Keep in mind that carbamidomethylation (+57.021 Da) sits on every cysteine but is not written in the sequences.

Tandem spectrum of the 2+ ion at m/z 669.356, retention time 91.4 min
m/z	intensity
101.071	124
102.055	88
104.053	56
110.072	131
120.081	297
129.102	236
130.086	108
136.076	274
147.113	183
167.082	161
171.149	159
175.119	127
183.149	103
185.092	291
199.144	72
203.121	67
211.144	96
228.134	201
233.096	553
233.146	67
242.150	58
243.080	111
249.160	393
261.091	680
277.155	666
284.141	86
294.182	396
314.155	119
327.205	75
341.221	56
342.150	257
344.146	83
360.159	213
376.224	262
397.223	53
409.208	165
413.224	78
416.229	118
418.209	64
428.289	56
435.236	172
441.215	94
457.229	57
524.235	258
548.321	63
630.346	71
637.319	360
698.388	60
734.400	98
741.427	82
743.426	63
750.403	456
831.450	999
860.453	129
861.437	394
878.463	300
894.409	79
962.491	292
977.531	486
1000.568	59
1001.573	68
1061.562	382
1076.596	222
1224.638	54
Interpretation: IYVMPWIPYR
Reliability: almost certain, 99%
Alternatives: none close
Protein match: Adhesion G protein-coupled receptor L1 (ADGRL1, O94910)
Location: 174-183
Species: Homo sapiens
Measured neutral mass: 1336.697 Da
Peaks accounted for:
101.071	124	?
102.055	88	?
104.053	56	immonium M
110.072	131	?
120.081	297	?
129.102	236	?
130.086	108	?
136.076	274	immonium Y
147.113	183	?
167.082	161	?
171.149	159	?
175.119	127	y1
183.149	103	?
185.092	291	?
199.144	72	?
203.121	67	?
211.144	96	?
228.134	201	?
233.096	553	?
233.146	67	?
242.150	58	?
243.080	111	?
249.160	393	a2
261.091	680	?
277.155	666	b2
284.141	86	?
294.182	396	?
314.155	119	?
327.205	75	?
341.221	56	?
342.150	257	?
344.146	83	?
360.159	213	?
376.224	262	b3
397.223	53	PWI internal
409.208	165	?
413.224	78	?
416.229	118	y6 2+
418.209	64	y3-NH3
428.289	56	?
435.236	172	y3
441.215	94	?
457.229	57	?
524.235	258	?
548.321	63	y4
630.346	71	?
637.319	360	?
698.388	60	?
734.400	98	y5
741.427	82	?
743.426	63	?
750.403	456	?
831.450	999	y6
860.453	129	?
861.437	394	?
878.463	300	?
894.409	79	?
962.491	292	y7
977.531	486	?
1000.568	59	?
1001.573	68	?
1061.562	382	y8
1076.596	222	?
1224.638	54	?

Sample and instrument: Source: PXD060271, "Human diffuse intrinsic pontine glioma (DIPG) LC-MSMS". Sample source (organism): Homo sapiens. Whole cell lysates pulled down with anti-Flag affinity gel; eluates run on SDS-PAGE, Coomassie-stained, all bands excised and in-gel digested; LC-MS/MS on Q Exactive HF; proteins searched against human UniProt at 1% FDR. Conditions of this sample: material: cells; extract: anti-Flag immunoprecipitation. Proteins were digested with trypsin. Instrument and fragmentation method: Q Exactive HF, HCD.